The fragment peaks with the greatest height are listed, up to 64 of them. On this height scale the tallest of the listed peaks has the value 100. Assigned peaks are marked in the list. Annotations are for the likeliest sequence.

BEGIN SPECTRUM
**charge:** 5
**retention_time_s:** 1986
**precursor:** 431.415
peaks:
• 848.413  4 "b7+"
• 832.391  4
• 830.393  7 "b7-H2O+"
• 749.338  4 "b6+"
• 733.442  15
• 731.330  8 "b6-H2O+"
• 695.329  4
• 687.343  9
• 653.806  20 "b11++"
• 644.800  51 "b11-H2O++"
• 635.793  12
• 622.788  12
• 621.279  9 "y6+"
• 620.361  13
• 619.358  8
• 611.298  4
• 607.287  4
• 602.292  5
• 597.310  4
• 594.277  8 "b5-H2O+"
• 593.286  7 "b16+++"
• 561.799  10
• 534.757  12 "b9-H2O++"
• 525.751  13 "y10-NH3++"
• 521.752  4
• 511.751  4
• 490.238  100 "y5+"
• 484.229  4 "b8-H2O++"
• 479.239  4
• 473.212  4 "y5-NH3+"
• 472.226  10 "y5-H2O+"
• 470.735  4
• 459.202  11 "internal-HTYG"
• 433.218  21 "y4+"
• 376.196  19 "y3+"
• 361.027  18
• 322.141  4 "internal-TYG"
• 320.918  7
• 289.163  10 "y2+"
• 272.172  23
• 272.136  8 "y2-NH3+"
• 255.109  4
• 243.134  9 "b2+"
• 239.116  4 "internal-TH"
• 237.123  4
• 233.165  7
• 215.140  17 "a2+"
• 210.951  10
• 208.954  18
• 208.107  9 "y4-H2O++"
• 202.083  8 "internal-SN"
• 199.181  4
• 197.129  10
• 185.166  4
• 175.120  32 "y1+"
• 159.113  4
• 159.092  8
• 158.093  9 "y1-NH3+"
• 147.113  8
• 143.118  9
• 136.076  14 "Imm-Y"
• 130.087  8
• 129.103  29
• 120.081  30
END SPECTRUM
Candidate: ELMTHHVHTYGLIMGGSNR (99%)
Monoisotopic mass: 2152.0306 Da; Matched intensity: 57%; Bond coverage: 10 of 18; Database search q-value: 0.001; From protein: ATP-dependent RNA helicase DDX18 (DDX18, Q9NVP1); Residues: 273-291; Organism: Homo sapiens; Observed mass: 2152.039 Da; Order not fixed by the main ion series: E1-L2, M3-H6, H8-G11

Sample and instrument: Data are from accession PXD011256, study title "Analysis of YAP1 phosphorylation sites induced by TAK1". Organism: Homo sapiens. Experimental condition: strain: HEK293T; material: cells; genotype: Flag-YAP with HA-TAK1 kinase-dead overexpression; extract: anti-Flag immunoprecipitate (YAP). Enzyme: trypsin. Fragmentation by HCD; spectra measured on LTQ Orbitrap Elite.